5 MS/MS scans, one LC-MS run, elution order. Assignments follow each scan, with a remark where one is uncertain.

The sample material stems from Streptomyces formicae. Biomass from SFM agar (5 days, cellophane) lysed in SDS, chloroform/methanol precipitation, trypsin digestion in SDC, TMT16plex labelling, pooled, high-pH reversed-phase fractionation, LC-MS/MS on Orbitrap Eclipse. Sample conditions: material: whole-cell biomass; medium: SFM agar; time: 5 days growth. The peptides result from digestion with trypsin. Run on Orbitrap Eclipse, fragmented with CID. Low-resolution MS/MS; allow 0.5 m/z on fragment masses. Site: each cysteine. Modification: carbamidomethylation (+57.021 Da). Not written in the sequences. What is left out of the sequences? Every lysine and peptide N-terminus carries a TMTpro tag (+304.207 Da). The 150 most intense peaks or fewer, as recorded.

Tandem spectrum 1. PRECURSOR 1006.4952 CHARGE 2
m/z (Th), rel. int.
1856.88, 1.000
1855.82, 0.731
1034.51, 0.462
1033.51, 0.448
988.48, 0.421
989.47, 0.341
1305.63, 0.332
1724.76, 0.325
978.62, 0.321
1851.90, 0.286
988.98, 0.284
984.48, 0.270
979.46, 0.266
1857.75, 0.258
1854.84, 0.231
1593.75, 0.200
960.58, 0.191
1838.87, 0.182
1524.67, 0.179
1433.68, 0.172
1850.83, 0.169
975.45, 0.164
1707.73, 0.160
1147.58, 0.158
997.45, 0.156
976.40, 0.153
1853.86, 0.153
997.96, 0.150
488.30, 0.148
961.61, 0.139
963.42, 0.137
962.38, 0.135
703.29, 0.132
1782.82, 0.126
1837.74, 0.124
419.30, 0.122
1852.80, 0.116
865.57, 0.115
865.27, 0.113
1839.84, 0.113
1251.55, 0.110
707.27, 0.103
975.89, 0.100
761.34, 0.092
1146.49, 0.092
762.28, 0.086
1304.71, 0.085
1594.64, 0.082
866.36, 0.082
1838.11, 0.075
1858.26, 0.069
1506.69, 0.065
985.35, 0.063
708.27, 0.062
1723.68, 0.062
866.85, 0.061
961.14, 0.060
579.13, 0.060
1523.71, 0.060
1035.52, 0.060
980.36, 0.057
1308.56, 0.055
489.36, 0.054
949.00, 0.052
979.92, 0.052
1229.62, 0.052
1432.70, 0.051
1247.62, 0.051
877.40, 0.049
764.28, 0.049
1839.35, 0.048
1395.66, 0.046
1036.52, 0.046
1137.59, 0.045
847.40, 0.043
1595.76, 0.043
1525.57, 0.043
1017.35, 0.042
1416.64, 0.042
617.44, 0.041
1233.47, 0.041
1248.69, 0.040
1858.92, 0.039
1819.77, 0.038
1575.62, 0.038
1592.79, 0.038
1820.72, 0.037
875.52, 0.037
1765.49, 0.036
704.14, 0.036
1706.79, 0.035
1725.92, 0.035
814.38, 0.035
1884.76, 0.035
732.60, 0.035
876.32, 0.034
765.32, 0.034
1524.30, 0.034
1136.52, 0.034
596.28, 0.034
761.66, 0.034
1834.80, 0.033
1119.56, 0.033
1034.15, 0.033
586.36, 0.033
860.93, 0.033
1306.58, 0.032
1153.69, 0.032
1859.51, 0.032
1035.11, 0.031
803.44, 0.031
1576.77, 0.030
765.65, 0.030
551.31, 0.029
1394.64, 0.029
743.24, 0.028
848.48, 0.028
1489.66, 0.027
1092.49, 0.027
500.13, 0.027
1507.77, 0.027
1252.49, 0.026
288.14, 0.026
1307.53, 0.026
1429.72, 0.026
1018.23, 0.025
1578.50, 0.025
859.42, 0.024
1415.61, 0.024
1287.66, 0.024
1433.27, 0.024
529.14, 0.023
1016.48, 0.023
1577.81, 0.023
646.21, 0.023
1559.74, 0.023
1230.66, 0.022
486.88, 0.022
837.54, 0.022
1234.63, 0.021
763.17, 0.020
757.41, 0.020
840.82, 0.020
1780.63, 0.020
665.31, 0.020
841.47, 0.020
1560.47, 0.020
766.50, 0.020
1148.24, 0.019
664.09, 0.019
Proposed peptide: NCQGTIGTN(deam)GSEAELR
How sure: moderate
Not ruled out: NCQ(deam)GTIGTNGSEAELR [very weak]; NCQGTIGTNGSEAELR via the M+1 peak [very weak]
A deamidated peptide is hard to tell from a heavier isotope of the unmodified one.
Fragment annotation, taking the likeliest candidate:
- y2+, 288.14
- b1+, 419.30
- y4+, 488.30
- a2+, 551.31
- y5+, 617.44
- b3+, 707.27
- b3+ isotope, 708.27
- y7+, 761.34
- b5-H2O+, 847.40
- y8-NH3+, 859.42
- b5+, 865.57
- b6-H2O+, 960.58
- b6+, 978.62
- precursor-H2O++, 997.45
- y10-H2O+, 1016.48
- y10+, 1034.51
- b8-NH3+, 1119.56
- b8+, 1136.52
- y11+, 1147.58
- b9+, 1251.55
- b9+ isotope, 1252.49
- y13-H2O+, 1287.66
- y13+, 1305.63
- y13+ isotope, 1306.58
- b10+, 1308.56
- b11+, 1395.66
- y14-H2O+, 1415.61
- y14-NH3+, 1416.64
- y14+, 1433.68
- b12-H2O+, 1506.69
- b12+, 1524.67
- b12+ isotope, 1525.57
- y15-H2O+, 1575.62
- y15+, 1593.75
- y15+ isotope, 1594.64
- b13+, 1595.76
- b14-H2O+, 1706.79
- b14-NH3+, 1707.73
- b14+, 1724.76
- b14+ isotope, 1725.92
- b15-H2O+, 1819.77
- b15-H2O+ isotope, 1820.72
- b15+, 1837.74

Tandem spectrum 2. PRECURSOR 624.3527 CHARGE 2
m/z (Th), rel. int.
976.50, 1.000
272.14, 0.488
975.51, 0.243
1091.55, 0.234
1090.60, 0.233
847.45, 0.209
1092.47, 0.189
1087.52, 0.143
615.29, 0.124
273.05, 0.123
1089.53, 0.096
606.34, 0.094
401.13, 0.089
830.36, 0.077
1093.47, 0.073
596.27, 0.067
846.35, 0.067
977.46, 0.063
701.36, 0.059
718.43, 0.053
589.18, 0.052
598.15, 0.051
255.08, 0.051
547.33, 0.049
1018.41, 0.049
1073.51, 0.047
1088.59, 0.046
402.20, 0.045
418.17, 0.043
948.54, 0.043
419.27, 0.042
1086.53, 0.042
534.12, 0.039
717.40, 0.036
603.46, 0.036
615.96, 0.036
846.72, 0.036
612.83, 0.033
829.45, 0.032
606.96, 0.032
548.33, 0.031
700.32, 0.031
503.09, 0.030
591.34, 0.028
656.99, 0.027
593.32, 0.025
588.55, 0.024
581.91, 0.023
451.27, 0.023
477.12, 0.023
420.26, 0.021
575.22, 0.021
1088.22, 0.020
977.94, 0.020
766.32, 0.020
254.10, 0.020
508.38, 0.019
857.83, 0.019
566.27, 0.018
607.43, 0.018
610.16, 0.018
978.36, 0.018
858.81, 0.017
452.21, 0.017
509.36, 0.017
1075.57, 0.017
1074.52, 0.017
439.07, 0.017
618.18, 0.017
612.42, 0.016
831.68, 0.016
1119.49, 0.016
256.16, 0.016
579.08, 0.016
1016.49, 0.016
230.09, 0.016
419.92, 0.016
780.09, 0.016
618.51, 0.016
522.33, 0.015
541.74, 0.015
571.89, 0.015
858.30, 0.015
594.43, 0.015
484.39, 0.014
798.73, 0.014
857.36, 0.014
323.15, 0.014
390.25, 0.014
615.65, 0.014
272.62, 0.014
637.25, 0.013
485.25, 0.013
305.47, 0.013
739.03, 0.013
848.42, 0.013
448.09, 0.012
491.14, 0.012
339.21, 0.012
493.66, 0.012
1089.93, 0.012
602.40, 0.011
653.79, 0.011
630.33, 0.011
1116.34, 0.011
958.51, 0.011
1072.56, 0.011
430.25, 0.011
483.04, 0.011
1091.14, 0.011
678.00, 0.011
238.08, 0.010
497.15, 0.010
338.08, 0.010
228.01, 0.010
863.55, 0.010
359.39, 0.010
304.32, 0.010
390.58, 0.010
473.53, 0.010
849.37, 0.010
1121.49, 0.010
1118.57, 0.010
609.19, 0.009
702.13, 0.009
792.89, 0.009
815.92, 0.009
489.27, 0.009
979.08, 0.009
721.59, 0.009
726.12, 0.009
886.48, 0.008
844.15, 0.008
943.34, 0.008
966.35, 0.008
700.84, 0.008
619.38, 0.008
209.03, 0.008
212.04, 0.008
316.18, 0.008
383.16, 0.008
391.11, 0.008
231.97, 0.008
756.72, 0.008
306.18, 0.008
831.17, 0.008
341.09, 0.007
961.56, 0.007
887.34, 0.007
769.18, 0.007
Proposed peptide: LEAVEEPR via the M+1 peak
How sure: very strong
Not ruled out: none
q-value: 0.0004
Fragment annotation:
- y2-NH3+, 255.08
- y2+, 272.14
- y3+, 401.13
- b1+, 418.17
- b2+, 547.33
- y6+, 700.32
- b4+, 717.40
- b5+, 846.35
- b6+, 975.51

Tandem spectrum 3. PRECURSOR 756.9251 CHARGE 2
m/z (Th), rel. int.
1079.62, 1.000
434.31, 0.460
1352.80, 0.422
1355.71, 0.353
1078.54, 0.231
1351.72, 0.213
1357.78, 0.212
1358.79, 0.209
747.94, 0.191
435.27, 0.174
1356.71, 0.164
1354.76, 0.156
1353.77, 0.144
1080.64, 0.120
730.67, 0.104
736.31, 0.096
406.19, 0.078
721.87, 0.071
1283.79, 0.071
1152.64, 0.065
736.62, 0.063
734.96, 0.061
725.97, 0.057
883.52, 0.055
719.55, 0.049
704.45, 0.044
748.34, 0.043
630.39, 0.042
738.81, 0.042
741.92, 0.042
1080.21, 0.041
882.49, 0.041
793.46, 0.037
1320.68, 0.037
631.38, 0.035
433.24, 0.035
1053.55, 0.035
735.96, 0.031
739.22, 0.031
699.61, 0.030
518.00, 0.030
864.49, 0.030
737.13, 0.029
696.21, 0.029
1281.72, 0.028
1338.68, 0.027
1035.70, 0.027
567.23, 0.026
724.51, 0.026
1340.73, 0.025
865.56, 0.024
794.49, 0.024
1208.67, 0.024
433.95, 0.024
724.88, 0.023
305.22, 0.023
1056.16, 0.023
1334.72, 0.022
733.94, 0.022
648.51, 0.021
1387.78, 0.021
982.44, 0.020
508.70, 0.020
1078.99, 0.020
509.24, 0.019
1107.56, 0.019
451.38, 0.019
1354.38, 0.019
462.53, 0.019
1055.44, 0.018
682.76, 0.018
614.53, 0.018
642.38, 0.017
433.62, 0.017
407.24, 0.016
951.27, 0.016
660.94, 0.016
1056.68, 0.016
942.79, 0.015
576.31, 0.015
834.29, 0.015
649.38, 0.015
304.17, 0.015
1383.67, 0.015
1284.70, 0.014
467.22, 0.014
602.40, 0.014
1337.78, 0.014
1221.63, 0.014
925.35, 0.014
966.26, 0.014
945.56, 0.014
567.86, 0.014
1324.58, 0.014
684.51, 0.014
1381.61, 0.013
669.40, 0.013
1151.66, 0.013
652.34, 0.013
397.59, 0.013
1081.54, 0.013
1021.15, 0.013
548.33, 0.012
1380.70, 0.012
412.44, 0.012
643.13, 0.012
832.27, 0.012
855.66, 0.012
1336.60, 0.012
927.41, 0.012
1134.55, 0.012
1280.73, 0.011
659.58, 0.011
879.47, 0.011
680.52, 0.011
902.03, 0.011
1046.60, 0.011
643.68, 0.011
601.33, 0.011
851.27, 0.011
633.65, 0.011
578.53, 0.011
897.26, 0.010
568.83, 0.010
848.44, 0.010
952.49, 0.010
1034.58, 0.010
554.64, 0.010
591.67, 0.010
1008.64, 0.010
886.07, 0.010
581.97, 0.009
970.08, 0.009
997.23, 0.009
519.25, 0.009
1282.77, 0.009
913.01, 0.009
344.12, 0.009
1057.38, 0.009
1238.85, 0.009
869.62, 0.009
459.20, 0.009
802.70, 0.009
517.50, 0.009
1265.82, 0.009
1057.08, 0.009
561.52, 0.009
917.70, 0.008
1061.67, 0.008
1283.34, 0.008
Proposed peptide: EPVYASTVSVR via the M+1 peak
How sure: very strong
Not ruled out: none
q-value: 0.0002
Fragment annotation:
- a1+, 406.19
- b1+, 434.31
- b1+ isotope, 435.27
- y6+, 648.51
- y7+, 719.55
- b4+, 793.46
- b4+ isotope, 794.49
- y8+, 882.49
- y10+, 1078.54

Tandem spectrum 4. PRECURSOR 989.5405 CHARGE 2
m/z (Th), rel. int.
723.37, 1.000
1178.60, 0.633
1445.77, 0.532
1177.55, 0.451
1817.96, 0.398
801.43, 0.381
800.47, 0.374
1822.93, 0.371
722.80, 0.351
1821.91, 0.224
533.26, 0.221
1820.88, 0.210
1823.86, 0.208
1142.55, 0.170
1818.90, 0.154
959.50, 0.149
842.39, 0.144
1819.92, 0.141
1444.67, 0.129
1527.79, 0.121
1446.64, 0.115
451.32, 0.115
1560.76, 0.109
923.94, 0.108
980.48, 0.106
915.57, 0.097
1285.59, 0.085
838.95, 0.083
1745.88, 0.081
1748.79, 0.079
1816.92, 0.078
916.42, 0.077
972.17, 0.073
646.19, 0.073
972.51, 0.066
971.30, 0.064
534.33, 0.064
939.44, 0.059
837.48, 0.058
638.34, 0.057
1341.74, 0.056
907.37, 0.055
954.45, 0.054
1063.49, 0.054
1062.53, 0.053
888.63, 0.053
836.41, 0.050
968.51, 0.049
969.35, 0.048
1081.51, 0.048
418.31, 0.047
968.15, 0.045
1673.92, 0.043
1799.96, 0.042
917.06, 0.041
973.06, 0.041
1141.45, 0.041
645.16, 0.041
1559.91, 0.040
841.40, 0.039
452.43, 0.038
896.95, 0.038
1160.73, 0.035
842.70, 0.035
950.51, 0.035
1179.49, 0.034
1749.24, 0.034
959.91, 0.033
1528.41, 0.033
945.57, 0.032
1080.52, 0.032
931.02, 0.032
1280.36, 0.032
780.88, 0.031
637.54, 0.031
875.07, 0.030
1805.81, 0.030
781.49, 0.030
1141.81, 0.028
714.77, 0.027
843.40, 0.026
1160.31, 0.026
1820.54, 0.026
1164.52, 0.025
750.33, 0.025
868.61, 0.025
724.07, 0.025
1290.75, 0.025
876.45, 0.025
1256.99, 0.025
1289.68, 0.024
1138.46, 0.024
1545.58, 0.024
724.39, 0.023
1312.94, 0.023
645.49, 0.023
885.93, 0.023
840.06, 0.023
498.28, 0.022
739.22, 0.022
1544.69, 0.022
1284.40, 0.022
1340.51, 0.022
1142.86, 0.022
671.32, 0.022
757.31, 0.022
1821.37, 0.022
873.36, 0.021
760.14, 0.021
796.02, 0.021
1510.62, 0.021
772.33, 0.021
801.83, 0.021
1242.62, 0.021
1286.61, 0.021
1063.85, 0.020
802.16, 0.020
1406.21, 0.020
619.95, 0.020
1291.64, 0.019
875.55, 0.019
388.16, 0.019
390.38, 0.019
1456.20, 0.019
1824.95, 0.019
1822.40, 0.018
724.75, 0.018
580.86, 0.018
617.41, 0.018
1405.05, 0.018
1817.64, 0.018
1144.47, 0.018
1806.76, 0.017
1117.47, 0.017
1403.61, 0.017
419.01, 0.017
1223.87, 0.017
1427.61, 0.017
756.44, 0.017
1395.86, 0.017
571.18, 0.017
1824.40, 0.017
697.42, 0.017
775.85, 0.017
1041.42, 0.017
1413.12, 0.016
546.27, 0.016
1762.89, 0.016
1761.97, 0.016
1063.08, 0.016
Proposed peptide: LDFRPEDYWK via the M+1 peak
How sure: very strong
Not ruled out: none
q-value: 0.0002
Fragment annotation:
- b1+, 418.31
- y1+, 451.32
- y1+ isotope, 452.43
- b2+, 533.26
- b2+ isotope, 534.33
- y8++, 723.37
- y3+, 800.47
- b4+, 836.41
- y4+ or b5-H2O+, 915.57
- b6+, 1062.53
- y6+, 1141.45
- b7+, 1177.55
- y8+, 1444.67

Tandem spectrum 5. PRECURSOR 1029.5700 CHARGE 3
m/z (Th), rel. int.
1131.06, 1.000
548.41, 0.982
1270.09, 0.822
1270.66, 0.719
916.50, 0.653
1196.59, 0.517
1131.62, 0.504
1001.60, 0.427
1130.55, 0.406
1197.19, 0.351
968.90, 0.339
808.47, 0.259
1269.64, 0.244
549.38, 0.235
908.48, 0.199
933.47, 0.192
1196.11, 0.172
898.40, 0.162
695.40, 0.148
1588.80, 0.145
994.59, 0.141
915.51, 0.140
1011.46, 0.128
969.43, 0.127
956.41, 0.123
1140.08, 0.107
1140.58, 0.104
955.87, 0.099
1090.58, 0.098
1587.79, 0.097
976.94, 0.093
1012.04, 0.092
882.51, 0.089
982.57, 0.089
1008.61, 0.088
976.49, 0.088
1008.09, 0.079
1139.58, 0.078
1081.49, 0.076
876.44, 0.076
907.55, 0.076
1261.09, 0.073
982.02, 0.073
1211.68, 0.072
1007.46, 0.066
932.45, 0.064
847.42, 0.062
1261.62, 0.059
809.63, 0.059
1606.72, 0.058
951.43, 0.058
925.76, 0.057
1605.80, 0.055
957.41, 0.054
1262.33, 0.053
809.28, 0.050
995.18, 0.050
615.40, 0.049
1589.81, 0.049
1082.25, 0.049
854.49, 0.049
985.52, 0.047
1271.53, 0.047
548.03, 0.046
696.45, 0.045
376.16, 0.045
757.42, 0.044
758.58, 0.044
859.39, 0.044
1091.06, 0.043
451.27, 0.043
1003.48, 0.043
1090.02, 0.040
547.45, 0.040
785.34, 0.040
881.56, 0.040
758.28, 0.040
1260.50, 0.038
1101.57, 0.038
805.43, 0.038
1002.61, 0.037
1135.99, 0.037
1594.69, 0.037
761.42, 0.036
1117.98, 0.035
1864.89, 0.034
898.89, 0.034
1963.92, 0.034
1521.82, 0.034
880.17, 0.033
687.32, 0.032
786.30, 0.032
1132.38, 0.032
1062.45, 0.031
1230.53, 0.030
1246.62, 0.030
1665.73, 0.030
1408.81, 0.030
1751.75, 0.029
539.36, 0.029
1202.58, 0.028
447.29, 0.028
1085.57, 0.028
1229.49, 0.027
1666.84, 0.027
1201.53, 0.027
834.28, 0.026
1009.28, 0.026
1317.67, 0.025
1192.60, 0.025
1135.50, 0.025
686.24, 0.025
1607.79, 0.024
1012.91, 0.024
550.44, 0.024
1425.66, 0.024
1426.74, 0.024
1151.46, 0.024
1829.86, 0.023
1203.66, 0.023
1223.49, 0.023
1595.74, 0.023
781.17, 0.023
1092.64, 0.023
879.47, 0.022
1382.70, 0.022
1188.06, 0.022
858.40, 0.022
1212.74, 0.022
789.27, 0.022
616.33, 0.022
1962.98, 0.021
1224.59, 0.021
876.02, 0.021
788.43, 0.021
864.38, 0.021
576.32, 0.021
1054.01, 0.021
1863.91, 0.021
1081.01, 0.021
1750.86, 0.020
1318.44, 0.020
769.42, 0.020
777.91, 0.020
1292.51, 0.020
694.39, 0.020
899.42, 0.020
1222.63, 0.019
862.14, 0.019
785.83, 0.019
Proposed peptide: VVCGNVPTANATVYIVDTVLM(ox)PK via the M+1 peak
How sure: strong
Not ruled out: none
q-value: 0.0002
Fragment annotation:
- y1+, 451.27
- y2+, 548.41
- y2+ isotope, 549.38
- y3+, 695.40
- y3+ isotope, 696.45
- y4+, 808.47
- y4+ isotope, 809.28
- y5+, 907.55
- b6-H2O+, 915.51
- b6-NH3+, 916.50
- b15++, 932.45
- b6+, 933.47
- y15-NH3++ or y15-H2O++, 969.43
- b16++, 982.02
- y6+, 1008.61
- b18++, 1090.02
- b19-H2O++, 1131.06
- b8+, 1131.62
- b19++, 1140.08
- b20++, 1196.59
- b9+, 1202.58
- b9+ isotope, 1203.66
- y8+, 1222.63
- b21++, 1270.09
- b13+, 1587.79
- b14+, 1750.86
- b15+, 1863.91
- b16+, 1962.98